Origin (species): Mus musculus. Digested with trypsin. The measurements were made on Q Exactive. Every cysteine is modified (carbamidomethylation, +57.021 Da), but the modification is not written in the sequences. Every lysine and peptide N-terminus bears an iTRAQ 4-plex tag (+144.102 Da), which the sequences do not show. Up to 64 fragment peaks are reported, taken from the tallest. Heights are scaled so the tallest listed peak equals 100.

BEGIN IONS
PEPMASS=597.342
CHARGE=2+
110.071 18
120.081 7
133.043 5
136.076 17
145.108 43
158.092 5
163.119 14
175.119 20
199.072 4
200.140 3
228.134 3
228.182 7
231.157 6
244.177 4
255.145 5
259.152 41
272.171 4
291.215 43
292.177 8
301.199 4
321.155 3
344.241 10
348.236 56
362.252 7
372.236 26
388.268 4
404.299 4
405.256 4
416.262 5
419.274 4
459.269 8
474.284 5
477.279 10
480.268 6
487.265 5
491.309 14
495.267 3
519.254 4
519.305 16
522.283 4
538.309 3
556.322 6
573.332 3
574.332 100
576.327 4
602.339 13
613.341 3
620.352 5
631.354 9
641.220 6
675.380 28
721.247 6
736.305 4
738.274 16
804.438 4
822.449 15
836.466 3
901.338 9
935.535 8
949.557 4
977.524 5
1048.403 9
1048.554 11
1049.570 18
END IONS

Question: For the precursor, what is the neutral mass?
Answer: Subtract 1.00728 from the m/z and multiply the result by 2: 1192.669 Da.

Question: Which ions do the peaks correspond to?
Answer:
Imm-F 120.081
cleaved tag 145.108
a1 231.157
b1 259.152
y1 291.215
a2 344.241
y2 348.236
b2 372.236
y3-H2O 459.269
y3 477.279
a3 491.309
b3 519.305
y4-H2O 556.322
y4 574.332
b4-H2O 602.339
b4 620.352
y5 675.380
y6-H2O 804.438
y6 822.449
y7 935.535

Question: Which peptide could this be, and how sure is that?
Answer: NLFTPEGK
Chance of being right: 99%